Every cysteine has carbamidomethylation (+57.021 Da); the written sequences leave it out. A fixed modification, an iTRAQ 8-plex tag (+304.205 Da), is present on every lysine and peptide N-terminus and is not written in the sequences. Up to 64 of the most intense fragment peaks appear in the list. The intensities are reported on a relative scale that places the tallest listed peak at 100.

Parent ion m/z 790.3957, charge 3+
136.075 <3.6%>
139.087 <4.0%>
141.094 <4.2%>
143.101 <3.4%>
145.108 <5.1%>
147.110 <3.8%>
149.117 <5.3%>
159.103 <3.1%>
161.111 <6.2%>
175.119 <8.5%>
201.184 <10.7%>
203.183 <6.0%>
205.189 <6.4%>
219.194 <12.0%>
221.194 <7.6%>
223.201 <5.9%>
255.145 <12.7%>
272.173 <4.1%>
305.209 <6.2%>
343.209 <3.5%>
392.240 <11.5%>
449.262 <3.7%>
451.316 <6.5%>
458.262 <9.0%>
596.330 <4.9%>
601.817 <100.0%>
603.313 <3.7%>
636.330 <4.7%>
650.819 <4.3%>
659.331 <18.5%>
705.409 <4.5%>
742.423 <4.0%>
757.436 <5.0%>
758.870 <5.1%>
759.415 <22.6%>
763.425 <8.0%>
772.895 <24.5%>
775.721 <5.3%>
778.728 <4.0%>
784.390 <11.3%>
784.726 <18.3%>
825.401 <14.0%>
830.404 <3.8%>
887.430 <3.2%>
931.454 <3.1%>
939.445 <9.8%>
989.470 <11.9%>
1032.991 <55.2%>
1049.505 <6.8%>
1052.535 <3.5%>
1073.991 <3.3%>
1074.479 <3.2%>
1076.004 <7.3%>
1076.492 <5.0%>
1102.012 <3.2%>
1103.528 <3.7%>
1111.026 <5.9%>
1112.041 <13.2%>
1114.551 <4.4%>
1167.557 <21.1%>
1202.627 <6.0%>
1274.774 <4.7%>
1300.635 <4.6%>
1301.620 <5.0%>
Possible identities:
  SGFNDNLN[Deamidated]GTERPATFAPR | 0.99
Neutral mass: 2368.165 Da
Identified fragments: 175.119 y_1; 255.145 y_2-NH3; 272.173 y_2; 343.209 y_3; 392.240 b_1; 449.262 b_2; 458.262 y_8 2+; 596.330 b_3; 601.817 y_11 2+; 650.819 y_12-NH3 2+; 659.331 y_12 2+; 759.415 y_7; 772.895 y_14 2+; 784.390 prec-H2O 3+; 784.726 prec-NH3 3+; 825.401 b_5; 830.404 y_15 2+; 887.430 y_16 2+; 931.454 b_15-H2O 2+; 939.445 b_6; 989.470 y_18 2+; 1049.505 b_17 2+; 1052.535 b_7; 1167.557 b_8; 1202.627 y_11; 1300.635 y_12-NH3

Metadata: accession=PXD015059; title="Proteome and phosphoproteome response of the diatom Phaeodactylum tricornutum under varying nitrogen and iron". The sample originates from Phaeodactylum tricornutum. Experimental condition: material: cells. Protein digestion was performed with trypsin. The instrument in this experiment was LTQ Orbitrap Velos.